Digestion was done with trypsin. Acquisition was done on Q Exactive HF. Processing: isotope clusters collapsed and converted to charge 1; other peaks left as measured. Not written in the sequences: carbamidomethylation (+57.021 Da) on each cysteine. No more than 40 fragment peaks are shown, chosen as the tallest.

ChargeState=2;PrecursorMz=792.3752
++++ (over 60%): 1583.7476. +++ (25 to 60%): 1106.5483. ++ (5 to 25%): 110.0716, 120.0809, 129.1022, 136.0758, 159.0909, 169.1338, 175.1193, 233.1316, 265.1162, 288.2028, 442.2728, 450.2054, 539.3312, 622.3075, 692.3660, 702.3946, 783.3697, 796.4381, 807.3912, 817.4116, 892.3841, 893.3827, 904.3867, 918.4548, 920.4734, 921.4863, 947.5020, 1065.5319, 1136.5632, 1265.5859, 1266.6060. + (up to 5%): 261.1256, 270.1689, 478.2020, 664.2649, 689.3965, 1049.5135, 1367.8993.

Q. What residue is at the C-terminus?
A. Arginine [R].

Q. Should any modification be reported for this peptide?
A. Yes - cyclisation to pyroglutamate on the N-terminus.

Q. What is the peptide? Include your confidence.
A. [Gln->pyro-Glu]-QAASHGEIDELFQR (0.99)

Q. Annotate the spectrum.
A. 110.0716 imm H, 120.0809 imm F, 175.1193 y1, 450.2054 a5, 478.2020 b5, 622.3075 y10++, 664.2649 b7, 692.3660 y5, 783.3697 parent-H2O++, 807.3912 y6, 892.3841 b9, 920.4734 y7, 1049.5135 y8, 1106.5483 y9

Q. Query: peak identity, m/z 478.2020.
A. m/z 478.2020 represents b5, namely the first 5 residues (QAASH), charge 1+.